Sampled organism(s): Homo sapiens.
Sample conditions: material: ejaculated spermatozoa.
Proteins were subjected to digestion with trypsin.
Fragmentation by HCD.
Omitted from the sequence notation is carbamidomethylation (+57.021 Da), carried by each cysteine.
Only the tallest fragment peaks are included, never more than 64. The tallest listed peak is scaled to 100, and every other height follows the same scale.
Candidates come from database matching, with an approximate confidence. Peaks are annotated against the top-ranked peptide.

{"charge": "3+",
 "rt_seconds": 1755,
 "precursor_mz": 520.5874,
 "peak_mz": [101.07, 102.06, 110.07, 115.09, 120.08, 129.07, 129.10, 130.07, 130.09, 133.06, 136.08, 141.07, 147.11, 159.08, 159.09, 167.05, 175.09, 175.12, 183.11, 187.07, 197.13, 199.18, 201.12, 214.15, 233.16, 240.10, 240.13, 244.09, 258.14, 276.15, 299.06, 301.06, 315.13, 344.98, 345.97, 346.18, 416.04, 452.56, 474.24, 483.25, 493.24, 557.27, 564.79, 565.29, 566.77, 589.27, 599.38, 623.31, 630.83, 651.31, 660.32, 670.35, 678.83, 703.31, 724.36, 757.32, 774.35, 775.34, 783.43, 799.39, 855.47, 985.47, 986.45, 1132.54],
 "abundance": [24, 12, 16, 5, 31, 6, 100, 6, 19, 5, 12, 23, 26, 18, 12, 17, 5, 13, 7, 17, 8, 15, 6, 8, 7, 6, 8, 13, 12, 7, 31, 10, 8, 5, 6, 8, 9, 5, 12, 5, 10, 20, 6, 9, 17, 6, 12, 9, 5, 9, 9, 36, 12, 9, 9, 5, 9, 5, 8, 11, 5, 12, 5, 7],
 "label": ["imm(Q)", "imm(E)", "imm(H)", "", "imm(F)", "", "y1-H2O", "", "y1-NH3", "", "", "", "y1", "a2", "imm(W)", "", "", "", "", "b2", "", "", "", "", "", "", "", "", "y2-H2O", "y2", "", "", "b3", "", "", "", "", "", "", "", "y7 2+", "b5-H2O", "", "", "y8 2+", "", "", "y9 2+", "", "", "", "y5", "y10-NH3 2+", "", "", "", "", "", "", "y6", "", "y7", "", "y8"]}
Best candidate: ADQIFWEHEKEK
Confidence: confident
Mods: none
Calculated monoisotopic mass: 1558.7416 Da
Mass error: -0.8 ppm
Cleavages seen: 8 of 11
Taxon: Homo sapiens